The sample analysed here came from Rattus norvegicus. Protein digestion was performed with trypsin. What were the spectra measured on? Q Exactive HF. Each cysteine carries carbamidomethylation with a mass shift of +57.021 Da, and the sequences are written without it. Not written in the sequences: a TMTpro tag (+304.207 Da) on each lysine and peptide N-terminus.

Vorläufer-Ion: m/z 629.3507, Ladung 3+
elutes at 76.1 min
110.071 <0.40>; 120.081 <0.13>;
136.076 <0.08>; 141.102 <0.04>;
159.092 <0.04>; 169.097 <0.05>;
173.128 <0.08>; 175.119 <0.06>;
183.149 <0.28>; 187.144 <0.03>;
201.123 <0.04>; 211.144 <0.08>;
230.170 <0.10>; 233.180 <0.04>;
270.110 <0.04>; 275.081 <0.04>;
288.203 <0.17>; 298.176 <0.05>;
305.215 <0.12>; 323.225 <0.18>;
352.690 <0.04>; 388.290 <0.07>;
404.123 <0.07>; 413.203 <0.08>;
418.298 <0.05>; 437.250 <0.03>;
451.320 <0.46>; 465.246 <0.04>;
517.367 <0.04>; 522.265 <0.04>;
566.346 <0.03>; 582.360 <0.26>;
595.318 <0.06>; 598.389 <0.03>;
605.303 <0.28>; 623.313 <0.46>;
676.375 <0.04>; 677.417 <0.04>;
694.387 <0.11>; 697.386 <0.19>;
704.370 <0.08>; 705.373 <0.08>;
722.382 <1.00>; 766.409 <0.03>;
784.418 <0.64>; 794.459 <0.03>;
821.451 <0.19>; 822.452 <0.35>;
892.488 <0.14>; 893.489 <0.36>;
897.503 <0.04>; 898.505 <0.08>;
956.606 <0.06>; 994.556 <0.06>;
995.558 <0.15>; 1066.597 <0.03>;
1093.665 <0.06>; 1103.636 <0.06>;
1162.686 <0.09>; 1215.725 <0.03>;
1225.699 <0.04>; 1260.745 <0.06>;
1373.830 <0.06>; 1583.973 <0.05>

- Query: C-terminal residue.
  K, that is, lysine.

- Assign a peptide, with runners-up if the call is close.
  {"CGTVVAPISDMK": "99%"}

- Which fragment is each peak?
  141.102: internal AP-28
169.097: internal AP
173.128: internal TV-28
183.149: internal PI-28
201.123: internal TV
211.144: internal PI
298.176: internal PIS
305.215: tag ion
413.203: internal PISD
437.250: a1
451.320: y1
465.246: b1
522.265: b2
582.360: y2
595.318: a3
605.303: b3-18
623.313: b3
694.387: a4
697.386: y3
704.370: b4-18
722.382: b4
766.409: y4-18
784.418: y4
821.451: b5
892.488: b6
897.503: y5
994.556: y6

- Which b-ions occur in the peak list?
  b1, b2, b3, b4, b5 and b6.